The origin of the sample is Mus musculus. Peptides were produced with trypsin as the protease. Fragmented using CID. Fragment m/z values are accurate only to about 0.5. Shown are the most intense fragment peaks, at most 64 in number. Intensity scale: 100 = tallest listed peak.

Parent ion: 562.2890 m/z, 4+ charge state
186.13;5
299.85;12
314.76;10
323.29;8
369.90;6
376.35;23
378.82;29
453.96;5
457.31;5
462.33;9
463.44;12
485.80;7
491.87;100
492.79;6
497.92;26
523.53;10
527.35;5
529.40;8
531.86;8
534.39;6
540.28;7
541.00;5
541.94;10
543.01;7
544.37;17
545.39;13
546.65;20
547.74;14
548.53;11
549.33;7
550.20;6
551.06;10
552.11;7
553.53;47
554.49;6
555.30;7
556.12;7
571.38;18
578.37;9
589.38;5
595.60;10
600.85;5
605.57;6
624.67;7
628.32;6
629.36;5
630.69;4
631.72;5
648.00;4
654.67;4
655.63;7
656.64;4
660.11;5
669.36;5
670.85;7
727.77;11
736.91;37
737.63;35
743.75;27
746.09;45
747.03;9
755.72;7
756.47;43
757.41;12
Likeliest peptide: (+229.16)-DPEGQPGGELMLGGTDSK(+229.16) (0.90)
Modifications: a TMT 6/10/11-plex tag on the N-terminus and a TMT 6/10/11-plex tag on K18
Calculated mass: 2245.1302 Da
Backbone bonds with an ion: 7 of 17
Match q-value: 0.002
Measured neutral mass: 2245.127 Da
Order not shown by the fragments: D1-E3, P6-L12, G13-T15
What each peak is:
  376.35 y1
  463.44 y2
  571.38 b3
  578.37 y3
  628.32 b4
  727.77 b12 2+
  746.09 y13 2+
  756.47 b5
  757.41 b5 isotope